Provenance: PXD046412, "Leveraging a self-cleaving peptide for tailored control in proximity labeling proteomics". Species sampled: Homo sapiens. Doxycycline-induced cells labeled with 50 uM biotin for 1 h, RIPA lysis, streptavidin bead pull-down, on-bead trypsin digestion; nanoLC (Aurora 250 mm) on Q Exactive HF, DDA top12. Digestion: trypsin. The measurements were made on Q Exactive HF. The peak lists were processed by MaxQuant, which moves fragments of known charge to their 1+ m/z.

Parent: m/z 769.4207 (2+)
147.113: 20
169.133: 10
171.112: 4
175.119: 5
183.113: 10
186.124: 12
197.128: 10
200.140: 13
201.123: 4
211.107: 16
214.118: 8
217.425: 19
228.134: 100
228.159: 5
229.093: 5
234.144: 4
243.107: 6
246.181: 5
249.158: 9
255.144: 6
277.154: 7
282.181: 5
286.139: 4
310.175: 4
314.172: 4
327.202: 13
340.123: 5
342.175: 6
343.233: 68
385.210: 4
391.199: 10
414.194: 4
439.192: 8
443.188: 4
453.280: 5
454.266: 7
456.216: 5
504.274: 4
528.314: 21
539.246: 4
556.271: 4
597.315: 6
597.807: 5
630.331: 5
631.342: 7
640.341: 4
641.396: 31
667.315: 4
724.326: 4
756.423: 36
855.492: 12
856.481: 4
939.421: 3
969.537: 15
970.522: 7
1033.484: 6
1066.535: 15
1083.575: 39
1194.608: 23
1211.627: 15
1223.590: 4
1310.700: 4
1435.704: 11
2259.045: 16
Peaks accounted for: 147.113 [y1] | 246.181 [y2] | 343.233 [y3] | 528.314 [y5] | 641.396 [y6] | 756.423 [y7] | 855.492 [y8] | 969.537 [y9] | 1083.575 [y10] | 1211.627 [y11] | 1310.700 [y12] | 228.134 [b2] | 327.202 [b3] | 453.280 [y4-18] | 454.266 [y4-17] | 1194.608 [y11-17] | 597.315 [y11-18^2] | 597.807 [y11-17^2] | 211.107 [b2-17] | 310.175 [b3-17] | 200.140 [a2] | 169.133 [int(PV-28)] | 171.112 [int(LG)] | 186.124 [int(NV-28)] | 197.128 [int(PV)] | 214.118 [int(NV)] | 229.093 [int(NN)] | 243.107 [int(QN)] | 286.139 [int(DLG)] | 342.175 [int(NVQ)] | 385.210 [int(VDLG)] | 414.194 [int(DLGQ)] | 443.188 [int(NNVD)] | 456.216 [int(NVQN)]
Best match: INVQNNVDLGQPVK (confidence 0.99)
Modified residues: none
Formula: C66H112N20O22
Calculated monoisotopic mass: 1536.8260 Da
Matched intensity: 73%
Bond coverage: 11 of 13
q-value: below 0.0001
Species: Homo sapiens
Neutral mass: 1536.827 Da
Order not shown by the fragments: I1-N2, G10-Q11